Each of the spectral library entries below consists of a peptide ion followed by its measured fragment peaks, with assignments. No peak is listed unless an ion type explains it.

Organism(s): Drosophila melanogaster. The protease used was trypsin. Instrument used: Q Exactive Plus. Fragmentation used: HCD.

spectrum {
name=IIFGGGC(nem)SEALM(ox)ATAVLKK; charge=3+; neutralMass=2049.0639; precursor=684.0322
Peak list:
(147.113,11) <y1+>
(185.128,11) <internal AL>
(199.181,95) <a2+>
(227.176,42) <b2+>
(275.208,9) <y2+>
(373.118,10) <internal GC(nem)S>
(502.161,9) <internal GC(nem)SE>
(730.482,11) <y7+>
(810.412,17) <y15++>
(838.922,44) <y16++>
(877.518,18) <y8+>
(880.456,27) <y17-CH4SO++>
(912.456,100) <y17++>
(969.005,9) <y18++>
(990.601,9) <y9+>
(1061.640,10) <y10+>
}
Confidence: high

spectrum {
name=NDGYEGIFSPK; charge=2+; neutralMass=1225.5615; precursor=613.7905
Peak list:
(86.097,98) <L/I immonium>
(87.056,30) <a1+>
(88.040,51) <D immonium>
(120.081,38) <F immonium>
(129.103,26) <y1-H2O+>
(136.076,60) <Y immonium>
(143.118,23) <internal GI-CO>
(147.113,19) <y1+>
(171.113,14) <internal GI>
(202.082,43) <a2+>
(213.051,14) <b2-NH3+>
(230.077,100) <b2+>
(244.166,60) <y2+>
(261.160,26) <internal IF>
(287.099,39) <b3+>
(331.198,41) <y3+>
(478.267,29) <y4+>
(648.372,65) <y6+>
(777.415,73) <y7+>
(940.480,25) <y8+>
(997.500,70) <y9+>
}
Confidence: high

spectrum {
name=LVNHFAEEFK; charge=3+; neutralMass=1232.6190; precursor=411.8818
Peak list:
(86.097,100) <L/I immonium>
(110.072,13) <H immonium>
(120.081,32) <F immonium>
(129.103,17) <y1-H2O+>
(130.087,7) <y1-NH3+>
(147.113,15) <y1+>
(185.165,47) <a2+>
(213.160,11) <b2+>
(252.109,16) <internal NH>
(294.182,23) <y2+>
(351.179,5) <internal VNH>
(399.178,3) <internal NHF>
(405.214,3) <y3-H2O+>
(454.220,20) <y7++>
(502.728,9) <y8-NH3++>
(511.241,22) <y8++>
(552.263,15) <y4+>
(560.775,20) <y9++>
(623.304,10) <y5+>
(770.373,16) <y6+>
(907.433,5) <y7+>
}
Confidence: high

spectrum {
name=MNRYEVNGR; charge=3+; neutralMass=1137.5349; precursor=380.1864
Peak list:
(102.055,10) <E immonium>
(104.053,63) <M immonium>
(136.076,50) <Y immonium>
(175.119,15) <y1+>
(232.141,8) <y2+>
(346.184,37) <y3+>
(445.252,19) <y4+>
(447.234,19) <y7++>
(495.250,9) <y8-H2O++>
(495.744,13) <y8-NH3++>
(504.255,100) <y8++>
(694.299,13) <b5+>
}
Confidence: high

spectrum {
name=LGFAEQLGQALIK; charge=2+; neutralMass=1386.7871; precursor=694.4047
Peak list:
(102.056,12) <E immonium>
(120.081,100) <F immonium>
(129.103,20) <y1-H2O+>
(130.087,11) <y1-NH3+>
(147.113,26) <y1+>
(171.113,12) <b2+>
(185.128,10) <internal AL>
(201.087,11) <internal AE>
(260.197,14) <y2+>
(276.135,9) <internal GFA>
(318.182,23) <b3+>
(444.319,10) <y4+>
(629.399,48) <y6+>
(742.483,26) <y7+>
(853.517,8) <y8-NH3+>
(870.541,20) <y8+>
(1070.622,22) <y10+>
}
Confidence: high